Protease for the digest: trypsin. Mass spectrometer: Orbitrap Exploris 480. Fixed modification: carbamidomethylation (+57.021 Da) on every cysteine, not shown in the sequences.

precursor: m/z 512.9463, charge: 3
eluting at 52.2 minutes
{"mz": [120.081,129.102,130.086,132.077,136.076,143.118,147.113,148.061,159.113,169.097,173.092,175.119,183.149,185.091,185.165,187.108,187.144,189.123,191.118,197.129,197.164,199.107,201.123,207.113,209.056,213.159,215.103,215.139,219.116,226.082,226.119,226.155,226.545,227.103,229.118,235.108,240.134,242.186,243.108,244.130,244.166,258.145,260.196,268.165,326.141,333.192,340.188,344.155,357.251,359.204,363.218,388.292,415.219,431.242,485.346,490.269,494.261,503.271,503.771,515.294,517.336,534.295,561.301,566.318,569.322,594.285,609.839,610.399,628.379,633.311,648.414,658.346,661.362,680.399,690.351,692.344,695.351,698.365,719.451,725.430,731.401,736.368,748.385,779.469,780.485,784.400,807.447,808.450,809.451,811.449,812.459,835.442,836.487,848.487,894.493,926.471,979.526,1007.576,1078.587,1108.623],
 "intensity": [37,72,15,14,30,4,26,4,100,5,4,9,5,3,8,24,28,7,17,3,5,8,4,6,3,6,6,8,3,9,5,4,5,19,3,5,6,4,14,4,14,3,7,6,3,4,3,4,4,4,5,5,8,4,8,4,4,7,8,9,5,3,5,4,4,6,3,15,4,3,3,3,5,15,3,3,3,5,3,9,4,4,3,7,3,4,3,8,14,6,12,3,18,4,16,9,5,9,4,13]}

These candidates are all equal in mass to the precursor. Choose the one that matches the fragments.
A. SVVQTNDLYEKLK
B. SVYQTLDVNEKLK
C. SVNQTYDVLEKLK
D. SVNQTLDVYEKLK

Answer: D

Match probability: 0.99
Labelled peaks:
m/z 129.102: y(1)-H2O+
m/z 130.086: y(1)-NH3+
m/z 136.076: immonium Y
m/z 147.113: y(1)+
m/z 159.113: a(2)+
m/z 169.097: b(2)-H2O+
m/z 187.108: b(2)+
m/z 242.186: y(2)-H2O+
m/z 260.196: y(2)+
m/z 344.155: internal NQT
m/z 388.292: y(3)+
m/z 517.336: y(4)+
m/z 534.295: internal YEKL
m/z 609.839: y(10)-H2O++
m/z 680.399: y(5)+
m/z 779.469: y(6)+
m/z 894.493: y(7)+
m/z 1007.576: y(8)+
m/z 1108.623: y(9)+
Probable co-eluting peptide: AFDKVMEAYKLPK [z=3] - y(2)+ 244.166, y(3)+ 357.251, y(4)+ 485.346, b(5)+ 561.301, b(6)+ 692.344, y(7)+ 848.487, y(8)+ 979.526